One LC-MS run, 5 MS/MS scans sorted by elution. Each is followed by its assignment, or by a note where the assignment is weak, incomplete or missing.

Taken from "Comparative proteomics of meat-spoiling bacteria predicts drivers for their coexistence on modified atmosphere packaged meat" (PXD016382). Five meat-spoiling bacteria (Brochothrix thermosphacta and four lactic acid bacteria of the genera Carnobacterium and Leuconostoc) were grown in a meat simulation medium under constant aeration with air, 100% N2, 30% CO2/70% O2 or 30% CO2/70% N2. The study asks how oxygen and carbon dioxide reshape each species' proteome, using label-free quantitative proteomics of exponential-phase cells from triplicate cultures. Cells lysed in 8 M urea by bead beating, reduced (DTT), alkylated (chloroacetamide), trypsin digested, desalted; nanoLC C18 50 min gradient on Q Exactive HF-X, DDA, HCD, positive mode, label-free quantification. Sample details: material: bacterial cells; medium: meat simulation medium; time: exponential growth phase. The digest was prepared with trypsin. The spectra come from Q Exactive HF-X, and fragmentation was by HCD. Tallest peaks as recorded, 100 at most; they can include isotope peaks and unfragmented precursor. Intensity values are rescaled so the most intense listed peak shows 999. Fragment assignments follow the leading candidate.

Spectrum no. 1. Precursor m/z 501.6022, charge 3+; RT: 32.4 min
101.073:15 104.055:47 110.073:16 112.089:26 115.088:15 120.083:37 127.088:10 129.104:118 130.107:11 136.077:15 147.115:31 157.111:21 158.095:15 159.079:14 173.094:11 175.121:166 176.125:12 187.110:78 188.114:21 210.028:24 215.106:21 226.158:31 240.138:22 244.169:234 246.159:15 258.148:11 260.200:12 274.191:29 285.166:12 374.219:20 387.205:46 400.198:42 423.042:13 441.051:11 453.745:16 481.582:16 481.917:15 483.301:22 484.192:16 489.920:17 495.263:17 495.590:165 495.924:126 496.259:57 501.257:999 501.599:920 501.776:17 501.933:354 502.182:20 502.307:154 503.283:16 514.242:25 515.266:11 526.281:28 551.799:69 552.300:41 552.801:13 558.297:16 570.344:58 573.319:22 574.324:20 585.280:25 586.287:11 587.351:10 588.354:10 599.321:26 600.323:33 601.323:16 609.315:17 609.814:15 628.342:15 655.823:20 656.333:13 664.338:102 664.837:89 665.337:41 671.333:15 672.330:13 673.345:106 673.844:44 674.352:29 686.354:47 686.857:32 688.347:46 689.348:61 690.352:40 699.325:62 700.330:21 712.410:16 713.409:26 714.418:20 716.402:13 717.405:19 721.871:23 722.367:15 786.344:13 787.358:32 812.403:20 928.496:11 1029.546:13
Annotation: 175.121 y1, 495.590 p-NH3+++, 495.924 p-NH3+++ iso1, 673.345 y12++, 664.338 b12++, 664.837 b12++ iso1, 551.799 y10++, 699.325 b7, 496.259 p-NH3+++ iso2, 387.205 y3, 673.844 y12++ iso1, 400.198 b3, 552.300 y10++ iso1, 665.337 b12++ iso2, 120.083 Imm-F, 526.281 y4-NH3, 112.089 Imm-R-NH3, 514.242 b5, 585.280 b6, 157.111 y1-H2O, 700.330 b7 iso1, 812.403 b8, 655.823 b12-NH3++, 495.263 p-H2O+++, 609.315 y11++, 558.297 b10++, 101.073 Imm-Q, 609.814 y11++ iso1, 158.095 y1-NH3, 671.333 a7, 552.801 y10++ iso2, 672.330 a7 iso1, 176.125 y1 iso1, 285.166 b2, 586.287 b6 iso1
Best candidate: RQDGGANLFRPDR with an M+1 precursor [0.99]
Mods: none
Monoisotopic mass: 1500.7546 Da
Intensity explained: 27%
Cleavages seen: 9 of 12
Order not fixed by the main ion series: F9-R10, P11-D12

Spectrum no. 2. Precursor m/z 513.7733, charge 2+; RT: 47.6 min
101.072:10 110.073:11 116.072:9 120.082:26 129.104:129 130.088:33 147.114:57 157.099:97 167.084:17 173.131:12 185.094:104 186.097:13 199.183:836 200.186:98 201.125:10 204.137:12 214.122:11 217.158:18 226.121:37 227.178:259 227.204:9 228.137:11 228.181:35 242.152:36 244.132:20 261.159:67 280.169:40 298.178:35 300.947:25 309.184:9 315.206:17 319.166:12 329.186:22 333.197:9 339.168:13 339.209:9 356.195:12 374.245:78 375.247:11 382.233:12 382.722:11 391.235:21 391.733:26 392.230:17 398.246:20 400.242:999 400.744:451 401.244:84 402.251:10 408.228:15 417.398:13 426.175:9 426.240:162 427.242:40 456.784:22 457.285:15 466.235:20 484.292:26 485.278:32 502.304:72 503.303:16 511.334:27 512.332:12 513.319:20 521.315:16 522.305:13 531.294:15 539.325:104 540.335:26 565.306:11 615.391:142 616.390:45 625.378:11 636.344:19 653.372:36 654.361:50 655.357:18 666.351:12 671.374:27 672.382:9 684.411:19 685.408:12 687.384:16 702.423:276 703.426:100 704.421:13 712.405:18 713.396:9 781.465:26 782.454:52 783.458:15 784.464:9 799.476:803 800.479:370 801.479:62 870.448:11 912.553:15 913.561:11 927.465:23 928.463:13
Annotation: 129.104 a2, 157.099 b2, 147.114 y1, 130.088 y1-NH3, 120.082 Imm-F, 927.465 y9, 466.235 y4, 928.463 y9 iso1, 666.351 y6, 204.137 y2, 319.166 y3, 214.122 b3, 870.448 y8, 565.306 y5
Best candidate: VGGFTVFN[Deamidated]GK [0.90]
Mods: deamidation on N8
Monoisotopic mass: 1025.5182 Da
Intensity explained: 7%
Cleavages seen: 9 of 9
Order not fixed by the main ion series: none

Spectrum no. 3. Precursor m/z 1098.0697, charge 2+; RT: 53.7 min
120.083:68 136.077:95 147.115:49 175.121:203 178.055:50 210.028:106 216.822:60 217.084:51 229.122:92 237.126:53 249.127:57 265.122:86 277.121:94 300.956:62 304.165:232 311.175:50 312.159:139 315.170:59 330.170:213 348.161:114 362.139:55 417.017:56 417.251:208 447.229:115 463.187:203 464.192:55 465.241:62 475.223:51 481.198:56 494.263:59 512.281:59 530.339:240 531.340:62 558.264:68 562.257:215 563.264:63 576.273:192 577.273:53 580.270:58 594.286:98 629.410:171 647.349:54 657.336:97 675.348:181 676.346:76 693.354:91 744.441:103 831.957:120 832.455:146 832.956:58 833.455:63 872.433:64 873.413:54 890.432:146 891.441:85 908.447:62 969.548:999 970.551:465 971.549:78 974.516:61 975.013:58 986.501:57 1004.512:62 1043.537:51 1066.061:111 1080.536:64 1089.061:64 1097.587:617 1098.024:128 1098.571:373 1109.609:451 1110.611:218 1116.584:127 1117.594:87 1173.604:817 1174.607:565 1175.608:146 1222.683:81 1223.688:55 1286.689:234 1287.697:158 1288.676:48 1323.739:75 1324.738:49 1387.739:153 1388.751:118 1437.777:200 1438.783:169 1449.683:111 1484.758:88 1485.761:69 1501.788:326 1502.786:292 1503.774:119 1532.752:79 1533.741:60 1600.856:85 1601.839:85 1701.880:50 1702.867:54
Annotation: 969.548 y8, 1173.604 y10, 1174.607 y10 iso1, 970.551 y8 iso1, 1109.609 y10-CH4SO, 1501.788 y13, 1502.786 y13 iso1, 530.339 y4, 1286.689 y11, 304.165 y2, 1110.611 y10-CH4SO iso1, 330.170 b3, 417.251 y3, 175.121 y1, 576.273 b5-H2O, 675.348 b6-H2O, 629.410 y5, 1287.697 y11 iso1, 1387.739 y12, 1175.608 y10 iso2, 890.432 b8-H2O, 312.159 b3-H2O, 1116.584 y9, 1388.751 y12 iso1, 744.441 y6, 594.286 b5, 136.077 Imm-Y, 229.122 b2, 693.354 b6, 1484.758 y13-NH3, 1117.594 y9 iso1, 265.122 int(TY), 891.441 b8-H2O iso1, 1600.856 y14, 971.549 y8 iso2, 676.346 b6-H2O iso1, 1323.739 y12-CH4SO, 1485.761 y13-NH3 iso1, 1089.061 p-NH3++, 1004.512 b9-NH3, 908.447 b8, 465.241 int(TYTV), 531.340 y4 iso1, 974.516 y17-H2O++, 315.170 int(TVN), 975.013 y17-H2O++ iso1, 481.198 int(DTYT), 237.126 int(TY-CO), 577.273 b5-H2O iso1, 217.084 int(DT), 475.223 b4-H2O, 1324.738 y12-CH4SO iso1
Best candidate: IDTYTVNTIGM[Oxidation]PQDVLIER with an M+1 precursor [0.99]
Mods: oxidation on M11
Monoisotopic mass: 2193.0987 Da
Intensity explained: 65%
Cleavages seen: 15 of 18
Order not fixed by the main ion series: I1-D2, Y4-T5, P12-Q13

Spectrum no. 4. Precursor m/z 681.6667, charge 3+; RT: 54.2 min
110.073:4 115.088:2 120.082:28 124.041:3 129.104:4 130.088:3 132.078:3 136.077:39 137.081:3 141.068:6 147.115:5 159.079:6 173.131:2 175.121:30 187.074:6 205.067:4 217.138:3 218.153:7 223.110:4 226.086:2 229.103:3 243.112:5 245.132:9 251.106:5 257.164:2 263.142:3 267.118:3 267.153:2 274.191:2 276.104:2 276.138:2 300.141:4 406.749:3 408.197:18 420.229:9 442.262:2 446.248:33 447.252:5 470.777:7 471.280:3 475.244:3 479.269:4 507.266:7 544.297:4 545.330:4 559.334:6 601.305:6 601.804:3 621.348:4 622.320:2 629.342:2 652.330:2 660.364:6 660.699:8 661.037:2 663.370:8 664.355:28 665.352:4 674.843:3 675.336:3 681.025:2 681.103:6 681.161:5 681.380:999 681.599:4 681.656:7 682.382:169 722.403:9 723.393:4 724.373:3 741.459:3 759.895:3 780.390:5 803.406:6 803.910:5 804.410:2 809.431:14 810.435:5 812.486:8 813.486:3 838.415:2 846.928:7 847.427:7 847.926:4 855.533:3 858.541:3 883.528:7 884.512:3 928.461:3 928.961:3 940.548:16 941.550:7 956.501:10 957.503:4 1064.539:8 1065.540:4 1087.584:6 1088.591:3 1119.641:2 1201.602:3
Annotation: 136.077 Imm-Y, 175.121 y1, 120.082 Imm-F, 1064.539 y9, 847.427 y15++ iso1, 846.928 y15++, 187.074 b2, 601.305 y10++, 803.406 y14++, 159.079 a2, 780.390 y6, 803.910 y14++ iso1, 1065.540 y9 iso1, 110.073 Imm-H, 847.926 y15++ iso2, 1201.602 y10, 928.461 y16++, 928.961 y16++ iso1, 601.804 y10++ iso1, 674.843 y11++, 137.081 Imm-Y iso1, 724.373 y12++, 759.895 y13++, 475.244 y3, 622.320 y4, 838.415 y15-NH3++, 804.410 y14++ iso2
Best candidate: ADYSSAVFHGNLGTFWNR with an M+1 precursor [0.99]
Mods: none
Monoisotopic mass: 2040.9442 Da
Intensity explained: 11%
Cleavages seen: 12 of 17
Order not fixed by the main ion series: A1-D2, G10-L12, G13-T14, W16-N17

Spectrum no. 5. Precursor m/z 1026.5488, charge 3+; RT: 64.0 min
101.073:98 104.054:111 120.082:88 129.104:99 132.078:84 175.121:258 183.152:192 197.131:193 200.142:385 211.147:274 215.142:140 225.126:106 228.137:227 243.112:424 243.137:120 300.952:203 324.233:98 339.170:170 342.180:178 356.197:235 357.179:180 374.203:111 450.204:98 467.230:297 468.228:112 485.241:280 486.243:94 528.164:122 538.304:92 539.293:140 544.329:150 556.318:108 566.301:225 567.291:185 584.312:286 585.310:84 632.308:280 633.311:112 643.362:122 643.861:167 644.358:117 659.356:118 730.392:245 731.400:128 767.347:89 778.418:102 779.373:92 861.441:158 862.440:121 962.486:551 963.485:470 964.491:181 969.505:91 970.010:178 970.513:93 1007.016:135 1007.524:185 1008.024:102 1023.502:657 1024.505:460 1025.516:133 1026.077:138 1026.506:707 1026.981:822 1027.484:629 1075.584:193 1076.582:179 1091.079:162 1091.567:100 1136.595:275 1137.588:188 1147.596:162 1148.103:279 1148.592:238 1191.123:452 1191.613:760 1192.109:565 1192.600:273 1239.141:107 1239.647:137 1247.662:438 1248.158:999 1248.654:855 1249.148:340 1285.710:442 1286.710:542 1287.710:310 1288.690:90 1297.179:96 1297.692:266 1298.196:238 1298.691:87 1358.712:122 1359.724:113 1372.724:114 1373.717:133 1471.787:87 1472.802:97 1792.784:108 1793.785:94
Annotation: 1248.158 y24++ iso1, 1248.654 y24++ iso2, 1023.502 y9, 1024.505 y9 iso1, 1191.123 y23++, 1247.662 y24++, 1249.148 y24++ iso3, 467.230 b4-H2O, 584.312 b5, 485.241 b4, 632.308 y6, 1148.103 y22++ iso1, 1136.595 y10, 1297.692 y25++ iso1, 175.121 y1, 1298.196 y25++ iso2, 356.197 int(LNQ), 566.301 b5-H2O, 567.291 b5-NH3, 357.179 b3, 970.010 y19++ iso1, 342.180 int(NQV), 339.170 b3-H2O, 1147.596 y22++, 215.142 a2, 1239.647 y24-NH3++ iso1, 1025.516 y9 iso2, 1373.717 y12 iso1, 243.137 b2, 1372.724 y12, 633.311 y6 iso1, 556.318 a5, 1239.141 y24-NH3++, 225.126 b2-H2O, 101.073 Imm-Q, 1472.802 y13 iso1, 1297.179 y25++, 486.243 b4 iso1, 970.513 y19++ iso2, 779.373 y7, 969.505 y19++, 1288.690 y25-NH3++, 120.082 Imm-F, 1471.787 y13, 1298.691 y25++ iso3, 585.310 b5 iso1
Best candidate: ELNQVLSNELN[Ammonia-loss]GVVGGVHVLPFFPSTGDR [0.35]; else anything else [0.65]